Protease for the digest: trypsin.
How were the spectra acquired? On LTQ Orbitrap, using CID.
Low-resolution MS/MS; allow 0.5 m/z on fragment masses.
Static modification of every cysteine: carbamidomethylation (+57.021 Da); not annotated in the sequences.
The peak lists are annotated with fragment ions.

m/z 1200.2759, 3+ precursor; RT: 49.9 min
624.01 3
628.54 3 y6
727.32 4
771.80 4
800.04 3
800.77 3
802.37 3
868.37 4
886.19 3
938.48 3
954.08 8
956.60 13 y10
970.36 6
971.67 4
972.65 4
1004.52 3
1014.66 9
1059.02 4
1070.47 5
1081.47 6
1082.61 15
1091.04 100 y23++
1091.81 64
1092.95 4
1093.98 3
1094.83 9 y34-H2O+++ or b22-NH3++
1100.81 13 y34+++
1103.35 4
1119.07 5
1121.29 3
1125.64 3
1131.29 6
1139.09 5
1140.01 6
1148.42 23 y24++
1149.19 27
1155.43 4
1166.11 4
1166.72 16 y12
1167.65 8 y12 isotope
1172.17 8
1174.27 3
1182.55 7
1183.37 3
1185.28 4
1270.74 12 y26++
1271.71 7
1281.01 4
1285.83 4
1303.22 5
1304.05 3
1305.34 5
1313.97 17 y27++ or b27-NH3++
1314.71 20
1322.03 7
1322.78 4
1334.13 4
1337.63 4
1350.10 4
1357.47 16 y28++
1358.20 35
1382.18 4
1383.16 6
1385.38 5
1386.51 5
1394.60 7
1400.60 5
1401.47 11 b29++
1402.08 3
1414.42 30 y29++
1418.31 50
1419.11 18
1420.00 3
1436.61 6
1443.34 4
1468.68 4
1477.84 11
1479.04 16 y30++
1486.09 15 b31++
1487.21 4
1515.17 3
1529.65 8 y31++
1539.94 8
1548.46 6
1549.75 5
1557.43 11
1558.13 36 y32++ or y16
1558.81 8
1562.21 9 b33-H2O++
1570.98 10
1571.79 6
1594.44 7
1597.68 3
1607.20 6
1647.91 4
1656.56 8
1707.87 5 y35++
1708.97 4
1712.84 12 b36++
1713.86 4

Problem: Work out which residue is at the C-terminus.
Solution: Arginine, R.

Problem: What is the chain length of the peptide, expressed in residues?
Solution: Residue count: 37.

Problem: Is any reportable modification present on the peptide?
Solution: No, nothing to report.

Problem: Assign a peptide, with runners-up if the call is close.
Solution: AIDGQGTELSSIMDPGSHGSTYGGNPLGTAVGLAVLR [fairly confident]

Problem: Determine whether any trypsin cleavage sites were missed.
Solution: The peptide contains none.

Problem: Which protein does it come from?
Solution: Acetylornithine and succinylornithine aminotransferase (Amuc_0872, B2UQH0), residues 273 to 309.

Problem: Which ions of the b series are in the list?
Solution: b29, b31 and b36.